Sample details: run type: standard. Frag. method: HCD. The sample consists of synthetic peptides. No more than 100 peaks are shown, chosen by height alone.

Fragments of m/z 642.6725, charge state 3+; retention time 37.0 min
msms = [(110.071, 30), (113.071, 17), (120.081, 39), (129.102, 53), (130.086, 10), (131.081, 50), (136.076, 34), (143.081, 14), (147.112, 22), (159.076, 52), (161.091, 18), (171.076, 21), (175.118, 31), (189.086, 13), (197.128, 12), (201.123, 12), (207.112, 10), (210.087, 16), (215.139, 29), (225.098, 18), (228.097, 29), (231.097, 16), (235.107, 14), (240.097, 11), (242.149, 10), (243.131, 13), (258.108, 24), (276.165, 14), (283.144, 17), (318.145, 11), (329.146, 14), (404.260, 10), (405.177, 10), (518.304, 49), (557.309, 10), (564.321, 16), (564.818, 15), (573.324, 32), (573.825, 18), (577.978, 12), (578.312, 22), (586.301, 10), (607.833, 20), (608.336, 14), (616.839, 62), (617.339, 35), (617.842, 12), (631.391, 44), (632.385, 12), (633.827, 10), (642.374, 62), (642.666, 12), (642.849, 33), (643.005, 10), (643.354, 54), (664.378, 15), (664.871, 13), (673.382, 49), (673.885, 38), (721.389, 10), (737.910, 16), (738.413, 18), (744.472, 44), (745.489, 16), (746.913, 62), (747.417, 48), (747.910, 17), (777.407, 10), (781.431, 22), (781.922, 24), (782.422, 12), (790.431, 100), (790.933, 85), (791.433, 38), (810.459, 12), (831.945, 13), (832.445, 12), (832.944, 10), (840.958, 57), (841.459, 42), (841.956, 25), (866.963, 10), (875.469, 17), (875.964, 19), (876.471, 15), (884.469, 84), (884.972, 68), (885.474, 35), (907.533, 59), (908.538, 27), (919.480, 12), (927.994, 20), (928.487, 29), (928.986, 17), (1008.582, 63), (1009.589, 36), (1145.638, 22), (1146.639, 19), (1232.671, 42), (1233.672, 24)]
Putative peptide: ASSTSFLSHTYLINKTR
Estimated probability: 99%
Monoisotopic mass: 1925.0007 Da
Explained intensity: 76%
Residues whose order the peaks leave open: none
Matched peaks: imm H 110.071, imm F 120.081, a2 131.081, imm Y 136.076, b2 159.076, int(ST-CO) 161.091, int(ST-H2O) 171.076, y1 175.118, int(ST) 189.086, int(LS) 201.123, int(SF-CO) 207.112, int(SH) 225.098, b3-H2O 228.097, int(SF) 235.107, y2 276.165, b4-H2O 329.146, y3 404.260, y4 518.304, y9-H2O^2 564.321, y9-H2O^2 isotope 564.818, y9^2 573.324, y9^2 isotope 573.825, y10-H2O^2 607.833, y10-H2O^2 isotope 608.336, y10^2 616.839, y10^2 isotope 617.339, y10^2 2nd isotope 617.842, y5 631.391, y11-H2O^2 664.378, y11-NH3^2 664.871, y11^2 673.382, y11^2 isotope 673.885, y12-H2O^2 737.910, y12-H2O^2 isotope 738.413, y6 744.472, y12^2 746.913, y12^2 isotope 747.417, y13-H2O^2 781.431, y13-NH3^2 781.922, y13-NH3^2 isotope 782.422, y13^2 790.431, y13^2 isotope 790.933, y13^2 2nd isotope 791.433, y14-H2O^2 831.945, y14-H2O^2 isotope 832.445, y14-H2O^2 2nd isotope 832.944, y14^2 840.958, y14^2 isotope 841.459, y14^2 2nd isotope 841.956, y15-H2O^2 875.469, y15-H2O^2 isotope 875.964, y15-H2O^2 2nd isotope 876.471, y15^2 884.469, y15^2 isotope 884.972, y15^2 2nd isotope 885.474, y7 907.533, y7 isotope 908.538, y16-NH3^2 919.480, y16^2 927.994, y8 1008.582, y8 isotope 1009.589, y9 1145.638, y9 isotope 1146.639, y10 1232.671, y10 isotope 1233.672